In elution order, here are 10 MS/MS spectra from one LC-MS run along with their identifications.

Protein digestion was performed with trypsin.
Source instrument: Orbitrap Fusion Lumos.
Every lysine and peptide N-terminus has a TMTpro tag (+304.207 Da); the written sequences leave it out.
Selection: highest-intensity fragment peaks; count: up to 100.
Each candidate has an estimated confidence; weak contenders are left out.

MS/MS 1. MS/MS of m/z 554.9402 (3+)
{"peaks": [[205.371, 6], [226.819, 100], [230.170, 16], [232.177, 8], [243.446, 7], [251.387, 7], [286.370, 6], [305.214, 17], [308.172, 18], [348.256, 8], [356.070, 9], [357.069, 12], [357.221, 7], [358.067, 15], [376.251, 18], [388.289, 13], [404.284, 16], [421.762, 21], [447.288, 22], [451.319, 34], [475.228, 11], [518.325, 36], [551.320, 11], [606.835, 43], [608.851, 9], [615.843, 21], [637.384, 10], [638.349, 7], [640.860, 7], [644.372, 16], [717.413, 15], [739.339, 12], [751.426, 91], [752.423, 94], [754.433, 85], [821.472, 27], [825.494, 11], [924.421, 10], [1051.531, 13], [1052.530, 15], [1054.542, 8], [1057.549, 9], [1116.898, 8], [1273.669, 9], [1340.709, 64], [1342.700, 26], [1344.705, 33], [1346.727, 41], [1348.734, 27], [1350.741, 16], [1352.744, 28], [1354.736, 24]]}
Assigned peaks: y4 475.228; y6 +TY 739.339; y8 +GQ 924.421; b1 +V 404.284; b2 +M[Oxidation] 551.320; b3 +S 638.349; cleaved tag 305.214
Possible sequences:
- VM[Oxidation]STGQTYNADR 0.90
Calculated monoisotopic mass: 1661.8004 Da
Backbone bonds with an ion: 6 of 11

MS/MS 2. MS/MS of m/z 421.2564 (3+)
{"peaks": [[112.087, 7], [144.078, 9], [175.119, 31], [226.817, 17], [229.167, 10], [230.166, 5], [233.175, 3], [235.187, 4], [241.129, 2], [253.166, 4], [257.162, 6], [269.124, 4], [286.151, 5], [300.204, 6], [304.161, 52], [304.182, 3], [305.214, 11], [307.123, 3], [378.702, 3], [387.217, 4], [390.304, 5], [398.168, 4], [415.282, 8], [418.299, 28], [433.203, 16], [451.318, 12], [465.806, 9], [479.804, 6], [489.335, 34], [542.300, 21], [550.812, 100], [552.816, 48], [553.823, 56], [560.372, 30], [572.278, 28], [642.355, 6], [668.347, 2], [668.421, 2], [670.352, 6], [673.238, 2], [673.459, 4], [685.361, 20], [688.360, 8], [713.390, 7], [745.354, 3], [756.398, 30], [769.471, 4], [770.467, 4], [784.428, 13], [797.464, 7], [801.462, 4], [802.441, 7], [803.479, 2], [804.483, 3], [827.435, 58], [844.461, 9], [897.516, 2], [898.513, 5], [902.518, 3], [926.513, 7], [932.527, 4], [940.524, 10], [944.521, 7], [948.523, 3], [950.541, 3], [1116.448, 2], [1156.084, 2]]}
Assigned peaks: y1 +R 175.119; y2 +E 304.161; y3 +E 433.203; y6²⁺ +AIR 387.217; y7 +A 844.461; b1 +L 418.299; b2 +A 489.335; b3 +A 560.372; b4 +I 673.459; b5²⁺ +R 415.282; b6²⁺ +E 479.804; y2-H2O 286.151; y4-NH3 572.278; y5-NH3 685.361; y6-NH3 756.398; y6-NH3²⁺ 378.702; y7-NH3 827.435; a1 390.304; imm R-NH3 112.087; cleaved tag 305.214
Possible sequences:
- LAAIREER 0.99
Calculated monoisotopic mass: 1260.7475 Da
Backbone bonds with an ion: 7 of 7

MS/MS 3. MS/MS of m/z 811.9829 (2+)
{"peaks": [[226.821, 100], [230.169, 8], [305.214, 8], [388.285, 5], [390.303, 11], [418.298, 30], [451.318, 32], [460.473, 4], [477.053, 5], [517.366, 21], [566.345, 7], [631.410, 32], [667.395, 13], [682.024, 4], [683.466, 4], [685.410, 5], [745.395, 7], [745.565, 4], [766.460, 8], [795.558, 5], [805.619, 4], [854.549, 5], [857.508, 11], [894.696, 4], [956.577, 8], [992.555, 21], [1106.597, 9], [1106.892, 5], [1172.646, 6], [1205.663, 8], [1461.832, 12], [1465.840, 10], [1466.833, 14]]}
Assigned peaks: y1 +K 451.318; y2 +D 566.345; y3 +T 667.395; y4 +V 766.460; y6 +PE 992.555; y7 +N 1106.597; y8 +V 1205.663; b1 +I 418.298; b2 +V 517.366; b3 +N 631.410; b5 +PE 857.508; b6 +V 956.577; b8 +TD 1172.646; a1 390.303; cleaved tag 305.214
Possible sequences:
- IVNPEVTDK 0.99
Calculated monoisotopic mass: 1621.9536 Da
Backbone bonds with an ion: 7 of 8

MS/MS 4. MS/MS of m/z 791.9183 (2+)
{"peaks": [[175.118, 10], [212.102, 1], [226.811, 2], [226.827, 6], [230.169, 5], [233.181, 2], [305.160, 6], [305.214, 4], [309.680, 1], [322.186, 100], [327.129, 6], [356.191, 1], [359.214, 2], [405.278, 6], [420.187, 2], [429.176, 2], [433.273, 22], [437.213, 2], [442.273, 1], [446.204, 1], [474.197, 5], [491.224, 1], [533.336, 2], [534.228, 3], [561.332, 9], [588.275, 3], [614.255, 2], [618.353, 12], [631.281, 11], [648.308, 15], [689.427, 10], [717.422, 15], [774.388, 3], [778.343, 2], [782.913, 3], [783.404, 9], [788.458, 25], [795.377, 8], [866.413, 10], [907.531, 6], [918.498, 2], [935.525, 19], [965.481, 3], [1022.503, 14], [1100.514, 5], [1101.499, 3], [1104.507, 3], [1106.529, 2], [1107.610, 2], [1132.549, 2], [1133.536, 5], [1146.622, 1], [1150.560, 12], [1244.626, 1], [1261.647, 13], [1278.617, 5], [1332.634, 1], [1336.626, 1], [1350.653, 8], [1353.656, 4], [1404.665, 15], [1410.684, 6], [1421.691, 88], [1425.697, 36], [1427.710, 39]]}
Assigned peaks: y1 +R 175.118; y2 +F 322.186; y3 +D 437.213; y5 +PN 648.308; y6 +F 795.377; y7 +A 866.413; y8 +V 965.481; y9 +G 1022.503; y10 +Q 1150.560; b1 +Q 433.273; b2 +Q 561.332; b3 +G 618.353; b4 +V 717.422; b5 +A 788.458; b6 +F 935.525; b8 +PN 1146.622; b9 +D 1261.647; y2-NH3 305.160; y3-NH3 420.187; y4-NH3 534.228; y5-NH3 631.281; y6-NH3 778.343; y10-H2O 1132.549; y10-NH3 1133.536; b6-NH3 918.498; b9-NH3 1244.626; a1 405.278; a2 533.336; a4 689.427; a6 907.531; parent-H2O²⁺ 782.913; parent-NH3²⁺ 783.404; int PN 212.102; int PND 327.129; int QGVA 356.191; int FPND 474.197; cleaved tag 305.214
Possible sequences:
- QQGVAFPNDFR 0.99
Calculated monoisotopic mass: 1581.8224 Da
Backbone bonds with an ion: 9 of 10

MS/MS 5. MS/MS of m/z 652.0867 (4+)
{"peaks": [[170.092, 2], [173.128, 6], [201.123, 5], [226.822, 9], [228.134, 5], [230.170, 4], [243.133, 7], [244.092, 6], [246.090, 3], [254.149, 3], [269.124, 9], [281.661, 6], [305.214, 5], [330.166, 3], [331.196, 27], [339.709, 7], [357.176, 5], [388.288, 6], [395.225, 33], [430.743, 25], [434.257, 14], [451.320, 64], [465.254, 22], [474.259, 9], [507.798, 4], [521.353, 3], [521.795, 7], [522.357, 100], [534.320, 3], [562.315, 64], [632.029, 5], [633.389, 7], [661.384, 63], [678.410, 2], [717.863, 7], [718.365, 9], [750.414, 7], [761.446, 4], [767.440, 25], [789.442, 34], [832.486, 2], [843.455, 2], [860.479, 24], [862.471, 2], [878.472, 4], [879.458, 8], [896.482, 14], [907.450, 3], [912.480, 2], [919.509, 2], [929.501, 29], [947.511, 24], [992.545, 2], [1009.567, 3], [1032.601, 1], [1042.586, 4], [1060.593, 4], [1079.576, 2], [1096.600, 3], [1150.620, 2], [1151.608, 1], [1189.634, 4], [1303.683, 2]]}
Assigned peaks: y8 843.455; b3 +LDQ 661.384; b5 +AG 789.442; b7 +RP 1042.586; b7²⁺ 521.795; b19²⁺ 1151.608; a3 633.389; a5 761.446; cleaved tag 305.214
Possible sequences:
- LDQAGRPYNEGEQVVIGGNER 0.90
Calculated monoisotopic mass: 2604.3217 Da
Backbone bonds with an ion: 5 of 20
Probably co-isolated: EQVQASLENMAK (3+, m/z 652.70): y1 451.320; y2 522.357; b2 562.315; y4 767.440; b5 860.479; y5 896.482; b6 947.511; y6 1009.567; b7 1060.593; y7 1096.600; b8 1189.634; b9 1303.683

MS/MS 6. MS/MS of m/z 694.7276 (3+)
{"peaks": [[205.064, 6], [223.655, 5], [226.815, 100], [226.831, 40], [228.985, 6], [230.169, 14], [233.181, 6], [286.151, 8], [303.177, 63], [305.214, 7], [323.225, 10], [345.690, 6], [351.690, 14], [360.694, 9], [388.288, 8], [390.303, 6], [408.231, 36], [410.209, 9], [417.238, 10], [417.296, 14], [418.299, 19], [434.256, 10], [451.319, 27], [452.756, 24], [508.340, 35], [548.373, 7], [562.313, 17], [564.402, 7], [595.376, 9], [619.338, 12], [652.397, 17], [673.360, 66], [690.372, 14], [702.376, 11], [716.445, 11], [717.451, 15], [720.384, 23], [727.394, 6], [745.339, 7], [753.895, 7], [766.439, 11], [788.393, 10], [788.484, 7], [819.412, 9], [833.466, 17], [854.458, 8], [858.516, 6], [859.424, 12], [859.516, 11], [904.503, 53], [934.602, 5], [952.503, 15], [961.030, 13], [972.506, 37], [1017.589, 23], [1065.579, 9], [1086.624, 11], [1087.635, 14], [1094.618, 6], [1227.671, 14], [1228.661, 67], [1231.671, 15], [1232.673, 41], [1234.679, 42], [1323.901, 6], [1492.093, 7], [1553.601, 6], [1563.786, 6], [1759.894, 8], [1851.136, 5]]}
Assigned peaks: y1 +K 451.319; y2 +G 508.340; y3 +S 595.376; y4 +G 652.397; y5 +N 766.439; y7 +GE 952.503; y8 +I 1065.579; b1 +E 434.256; b3 +GQ 619.338; b4 +T 720.384; b5 +L 833.466; b6 +A 904.503; b7 +I 1017.589; y10-NH3 1232.673; b4-H2O 702.376; cleaved tag 305.214
Possible sequences:
- EGQTLAIIGENGSGK 0.99
Calculated monoisotopic mass: 2081.1614 Da
Backbone bonds with an ion: 12 of 14
Probably co-isolated: IIADAAIDAGR (2+, m/z 695.40): y3 303.177; y7 673.360; y8 788.393; b5 788.484; y9 859.424; b6 859.516; y10 972.506; b8 1087.635

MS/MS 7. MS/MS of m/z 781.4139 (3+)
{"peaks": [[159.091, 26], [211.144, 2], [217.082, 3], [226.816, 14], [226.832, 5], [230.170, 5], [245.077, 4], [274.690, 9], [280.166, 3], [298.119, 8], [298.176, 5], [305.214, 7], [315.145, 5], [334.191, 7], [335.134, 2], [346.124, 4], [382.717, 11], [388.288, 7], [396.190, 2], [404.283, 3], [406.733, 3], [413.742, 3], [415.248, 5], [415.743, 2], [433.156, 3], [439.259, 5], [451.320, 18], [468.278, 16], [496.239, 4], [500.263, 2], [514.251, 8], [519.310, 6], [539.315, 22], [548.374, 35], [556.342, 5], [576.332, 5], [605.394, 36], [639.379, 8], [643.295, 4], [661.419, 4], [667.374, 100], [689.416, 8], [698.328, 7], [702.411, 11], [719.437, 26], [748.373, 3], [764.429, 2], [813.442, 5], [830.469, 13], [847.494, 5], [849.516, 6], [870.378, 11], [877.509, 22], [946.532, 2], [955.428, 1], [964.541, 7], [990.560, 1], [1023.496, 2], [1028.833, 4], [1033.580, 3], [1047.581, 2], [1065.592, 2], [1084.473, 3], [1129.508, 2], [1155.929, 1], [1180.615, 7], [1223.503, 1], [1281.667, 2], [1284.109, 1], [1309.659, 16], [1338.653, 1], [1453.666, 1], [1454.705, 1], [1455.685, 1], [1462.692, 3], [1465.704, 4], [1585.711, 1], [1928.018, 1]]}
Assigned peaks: y1 +K 451.320; y2 +P 548.374; y2²⁺ 274.690; y3 +G 605.394; y4 +N 719.437; y5 +Q 847.494; y6 +W 1033.580; b1 +Y 468.278; b2 +A 539.315; b3 +Q 667.374; b4 +P 764.429; b5 +L 877.509; b6 +S 964.541; b7 +T 1065.592; b8 +D 1180.615; b9 +E 1309.659; y4-NH3 702.411; y5-NH3 830.469; y5-NH3²⁺ 415.743; b6-H2O 946.532; b7-H2O 1047.581; a3 639.379; a5 849.516; a9 1281.667; int PL 211.144; int TD 217.082; int DE 245.077; int PLS-H2O 280.166; int PLS 298.176; int WQ 315.145; int TDE 346.124; int STDE 433.156; int PLSTD 514.251; int PLSTDE 643.295; imm W 159.091; cleaved tag 305.214
Possible sequences:
- YAQPLSTDEWQNGPK 0.99
Calculated monoisotopic mass: 2341.2200 Da
Backbone bonds with an ion: 14 of 14

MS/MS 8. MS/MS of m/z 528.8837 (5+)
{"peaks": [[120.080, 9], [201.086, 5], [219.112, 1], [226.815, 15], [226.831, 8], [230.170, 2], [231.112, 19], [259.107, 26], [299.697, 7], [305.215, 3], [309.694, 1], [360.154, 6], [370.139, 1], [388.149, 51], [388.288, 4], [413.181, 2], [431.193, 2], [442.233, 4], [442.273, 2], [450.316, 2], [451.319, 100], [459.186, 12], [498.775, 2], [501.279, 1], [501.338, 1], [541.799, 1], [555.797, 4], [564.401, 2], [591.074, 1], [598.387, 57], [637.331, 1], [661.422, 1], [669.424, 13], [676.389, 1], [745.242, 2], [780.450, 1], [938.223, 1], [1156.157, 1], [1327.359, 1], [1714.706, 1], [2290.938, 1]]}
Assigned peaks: y1 +K 451.319; y2 +I 564.401; b1 +H 442.273; b5²⁺ 442.233; b6²⁺ +L 498.775; b7²⁺ +N 555.797; b8²⁺ +Y 637.331; y3-NH3 661.422; imm F 120.080; cleaved tag 305.215
Possible sequences:
- HPDTQLNYANEFDLNIK 0.90
Calculated monoisotopic mass: 2639.3841 Da
Backbone bonds with an ion: 7 of 16

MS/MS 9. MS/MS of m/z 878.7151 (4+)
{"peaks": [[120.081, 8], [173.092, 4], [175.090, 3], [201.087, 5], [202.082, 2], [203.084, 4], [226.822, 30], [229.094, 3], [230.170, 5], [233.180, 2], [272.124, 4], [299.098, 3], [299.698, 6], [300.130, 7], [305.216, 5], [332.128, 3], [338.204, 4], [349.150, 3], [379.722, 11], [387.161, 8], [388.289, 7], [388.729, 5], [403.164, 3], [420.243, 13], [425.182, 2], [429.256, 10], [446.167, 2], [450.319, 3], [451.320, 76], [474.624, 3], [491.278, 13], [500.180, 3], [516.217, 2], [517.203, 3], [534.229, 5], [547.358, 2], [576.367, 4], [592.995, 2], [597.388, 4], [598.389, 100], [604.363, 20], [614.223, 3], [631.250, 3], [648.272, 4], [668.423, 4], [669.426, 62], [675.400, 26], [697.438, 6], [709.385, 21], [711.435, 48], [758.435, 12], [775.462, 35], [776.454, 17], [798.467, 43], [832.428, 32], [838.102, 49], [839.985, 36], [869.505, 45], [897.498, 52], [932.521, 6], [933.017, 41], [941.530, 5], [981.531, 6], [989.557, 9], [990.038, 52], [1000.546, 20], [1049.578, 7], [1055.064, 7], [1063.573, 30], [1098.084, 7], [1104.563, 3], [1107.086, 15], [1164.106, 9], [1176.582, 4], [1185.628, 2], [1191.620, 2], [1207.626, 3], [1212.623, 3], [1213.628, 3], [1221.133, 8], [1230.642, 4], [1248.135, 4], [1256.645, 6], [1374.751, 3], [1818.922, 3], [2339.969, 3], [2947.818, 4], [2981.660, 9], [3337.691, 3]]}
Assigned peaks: y1 +K 451.320; y2 +F 598.389; y2²⁺ 299.698; y3 +A 669.426; y4 +E 798.467; y5 +A 869.505; y6 +M 1000.546; y8 +NA 1185.628; b1 +D 420.243; b2 +A 491.278; b3 +I 604.363; b4 +A 675.400; b5 +T 776.454; b7 +VN 989.557; b8²⁺ +K 711.435; b9²⁺ +Q 775.462; b10²⁺ +E 839.985; b11²⁺ +D 897.498; b12²⁺ +A 933.017; b13²⁺ +N 990.038; b14²⁺ +F 1063.573; b15²⁺ +S 1107.086; b16²⁺ +N 1164.106; b17²⁺ +N 1221.133; b18²⁺ +A 1256.645; b5-H2O 758.435; b13-NH3²⁺ 981.531; b14-NH3²⁺ 1055.064; b15-H2O²⁺ 1098.084; b17-NH3²⁺ 1212.623; b18-NH3²⁺ 1248.135; a3 576.367; int AT 173.092; int AM-CO 175.090; int AE 201.087; int SN 202.082; int AM 203.084; int NN 229.094; int AEA 272.124; int NNA 300.130; int MAE 332.128; int NFS 349.150; int SNNA 387.161; int AMAE 403.164; imm F 120.081; cleaved tag 305.216
Possible sequences:
- DAIATVNKQEDANFSNNAMAEAFK 0.99
Calculated monoisotopic mass: 3510.8235 Da
Backbone bonds with an ion: 22 of 23

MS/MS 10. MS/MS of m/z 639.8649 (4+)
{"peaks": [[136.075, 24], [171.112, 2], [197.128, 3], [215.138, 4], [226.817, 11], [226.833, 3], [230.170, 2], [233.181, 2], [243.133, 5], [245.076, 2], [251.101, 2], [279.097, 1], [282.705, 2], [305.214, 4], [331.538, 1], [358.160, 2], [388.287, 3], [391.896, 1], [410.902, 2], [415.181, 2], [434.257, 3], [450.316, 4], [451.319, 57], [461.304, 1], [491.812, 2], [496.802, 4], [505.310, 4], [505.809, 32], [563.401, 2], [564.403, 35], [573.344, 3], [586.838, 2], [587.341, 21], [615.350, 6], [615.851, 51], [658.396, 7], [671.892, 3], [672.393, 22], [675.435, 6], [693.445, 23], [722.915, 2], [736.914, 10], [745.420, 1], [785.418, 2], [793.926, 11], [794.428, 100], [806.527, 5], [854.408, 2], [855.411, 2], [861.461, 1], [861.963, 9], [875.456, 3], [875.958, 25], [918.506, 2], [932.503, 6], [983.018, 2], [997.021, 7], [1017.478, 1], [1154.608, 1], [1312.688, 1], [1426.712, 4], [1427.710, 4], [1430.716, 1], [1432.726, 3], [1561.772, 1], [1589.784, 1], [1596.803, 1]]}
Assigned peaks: y1 +K 451.319; y2 +I 564.403; y2²⁺ 282.705; y3 +E 693.445; y4 +L 806.527; b1 +E 434.257; b4²⁺ +GSK 505.809; b5²⁺ +Y 587.341; b6²⁺ +G 615.851; b7²⁺ +I 672.393; b8²⁺ +E 736.914; b9²⁺ +D 794.428; b10²⁺ +Y 875.958; b11²⁺ +L 932.503; b12²⁺ +E 997.021; y3-H2O 675.435; b4-H2O²⁺ 496.802; b9-H2O²⁺ 785.418; int GI 171.112; int IE-CO 215.138; int IE 243.133; int ED 245.076; int DY-CO 251.101; int DY 279.097; int IED 358.160; int GIED 415.181; imm Y 136.075; cleaved tag 305.214
Possible sequences:
- EGSKYGIEDYLEIK 0.99
Calculated monoisotopic mass: 2555.4305 Da
Backbone bonds with an ion: 11 of 13